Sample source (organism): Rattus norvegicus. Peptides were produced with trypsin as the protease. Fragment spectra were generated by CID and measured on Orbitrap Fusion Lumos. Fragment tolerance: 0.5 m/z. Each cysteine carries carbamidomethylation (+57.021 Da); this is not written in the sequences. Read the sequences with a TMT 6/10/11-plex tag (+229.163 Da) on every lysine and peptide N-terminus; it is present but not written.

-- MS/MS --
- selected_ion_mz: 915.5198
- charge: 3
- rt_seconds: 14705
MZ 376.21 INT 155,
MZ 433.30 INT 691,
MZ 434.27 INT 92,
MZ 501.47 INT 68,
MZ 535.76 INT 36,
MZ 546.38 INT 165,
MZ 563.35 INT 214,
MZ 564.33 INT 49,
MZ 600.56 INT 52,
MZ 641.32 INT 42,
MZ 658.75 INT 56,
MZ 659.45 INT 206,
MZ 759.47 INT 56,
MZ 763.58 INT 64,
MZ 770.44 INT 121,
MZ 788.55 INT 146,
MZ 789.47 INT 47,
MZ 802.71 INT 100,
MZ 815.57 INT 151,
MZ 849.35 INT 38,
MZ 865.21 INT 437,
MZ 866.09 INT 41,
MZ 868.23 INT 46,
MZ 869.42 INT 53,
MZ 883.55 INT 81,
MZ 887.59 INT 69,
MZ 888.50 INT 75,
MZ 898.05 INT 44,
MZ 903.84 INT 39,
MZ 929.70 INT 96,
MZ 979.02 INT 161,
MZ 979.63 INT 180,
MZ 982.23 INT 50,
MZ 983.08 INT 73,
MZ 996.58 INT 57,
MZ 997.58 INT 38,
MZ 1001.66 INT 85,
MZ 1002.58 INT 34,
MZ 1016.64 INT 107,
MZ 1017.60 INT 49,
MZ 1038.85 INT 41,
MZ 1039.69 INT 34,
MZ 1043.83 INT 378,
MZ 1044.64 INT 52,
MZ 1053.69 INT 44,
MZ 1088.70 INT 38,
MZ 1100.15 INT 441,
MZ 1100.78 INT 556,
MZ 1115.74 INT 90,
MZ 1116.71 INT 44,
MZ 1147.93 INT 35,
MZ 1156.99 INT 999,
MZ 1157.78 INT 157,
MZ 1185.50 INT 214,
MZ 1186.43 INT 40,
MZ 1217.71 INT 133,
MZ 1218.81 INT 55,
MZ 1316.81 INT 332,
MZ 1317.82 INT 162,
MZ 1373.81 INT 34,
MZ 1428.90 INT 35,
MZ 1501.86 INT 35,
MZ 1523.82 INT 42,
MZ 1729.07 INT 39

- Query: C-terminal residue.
  Lysine (K)

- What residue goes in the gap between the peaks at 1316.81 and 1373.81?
  The separation is 57.00, consistent with glycine (G) at residue mass 57.02.

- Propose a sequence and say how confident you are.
  AYVPVELSEVGQQVEVELLGK
Confidence: 99%

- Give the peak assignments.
  b19^2+	1156.99
y2	433.30
b18^2+	1100.15
b14^2+	865.21
b17^2+	1043.83
b10	1316.81
b20^2+	1185.50
b3	563.35
y4	659.45
y3	546.38
b10 13C	1317.82
b16^2+	979.02
y1	376.21
b13^2+	815.57
y5	788.55
b9	1217.71
y5-H2O	770.44
y7	1016.64
b15^2+	929.70
y2 13C	434.27
y8	1115.74
b7	1001.66
b6	888.50
y6	887.59
b5	759.47
b9 13C	1218.81
y7 13C	1017.60
b3 13C	564.33
y5 13C	789.47
y8 13C	1116.71
b14	1729.07
b8	1088.70
y11	1428.90
b12	1501.86
b11	1373.81
b7 13C	1002.58